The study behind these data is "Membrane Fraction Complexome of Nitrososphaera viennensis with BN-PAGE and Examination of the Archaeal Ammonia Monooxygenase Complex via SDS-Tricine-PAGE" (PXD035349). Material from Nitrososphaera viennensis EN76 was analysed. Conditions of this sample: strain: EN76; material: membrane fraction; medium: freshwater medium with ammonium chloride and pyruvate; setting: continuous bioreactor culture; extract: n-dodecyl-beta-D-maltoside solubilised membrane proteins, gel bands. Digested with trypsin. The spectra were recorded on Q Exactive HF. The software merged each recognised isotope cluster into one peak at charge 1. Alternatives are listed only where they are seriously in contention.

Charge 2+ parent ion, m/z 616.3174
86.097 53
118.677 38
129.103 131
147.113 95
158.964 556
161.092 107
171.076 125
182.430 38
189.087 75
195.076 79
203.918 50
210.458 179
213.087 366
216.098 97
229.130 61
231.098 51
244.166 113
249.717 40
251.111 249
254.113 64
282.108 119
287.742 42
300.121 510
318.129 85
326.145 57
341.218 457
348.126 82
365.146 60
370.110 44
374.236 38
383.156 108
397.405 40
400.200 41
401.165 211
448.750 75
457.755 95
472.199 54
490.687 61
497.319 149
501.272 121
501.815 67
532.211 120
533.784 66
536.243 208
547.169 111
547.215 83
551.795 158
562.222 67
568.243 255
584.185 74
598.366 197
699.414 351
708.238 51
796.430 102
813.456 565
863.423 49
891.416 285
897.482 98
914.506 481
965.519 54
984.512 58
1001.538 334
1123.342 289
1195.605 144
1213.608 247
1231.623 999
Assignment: [+42.0106]-STSTNTTRPPK
Confidence in the match: 0.99
Mods: acetylation on the N-terminus
Calculated monoisotopic mass: 1230.6204 Da
Explained intensity: 62%
Cleavages seen: 10 of 10
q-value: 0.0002
Source protein: DNA/RNA-binding protein Alba (albA, A0A060HMU9)
Residues: 2-12
Stretches of unproven order: none
Peak labels: 1231.623 -> precursor+; 813.456 -> y7+; 300.121 -> b3-H2O+; 914.506 -> y8+; 341.218 -> y3+; 213.087 -> b2-H2O+; 699.414 -> y6+; 1001.538 -> y9+; 891.416 -> b8+; 401.165 -> b4-H2O+; 598.366 -> y5+; 551.795 -> y10++; 497.319 -> y4+; 129.103 -> y1-H2O+; 171.076 -> int(TS-H2O); 501.272 -> y9++; 244.166 -> y2+; 161.092 -> int(TS-CO); 796.430 -> y7-NH3+; 897.482 -> y8-NH3+; 216.098 -> int(TN); 147.113 -> y1+; 457.755 -> y8++; 318.129 -> b3+; 189.087 -> int(TS); 448.750 -> y8-H2O++; 984.512 -> y9-NH3+; 231.098 -> b2+; 863.423 -> a8+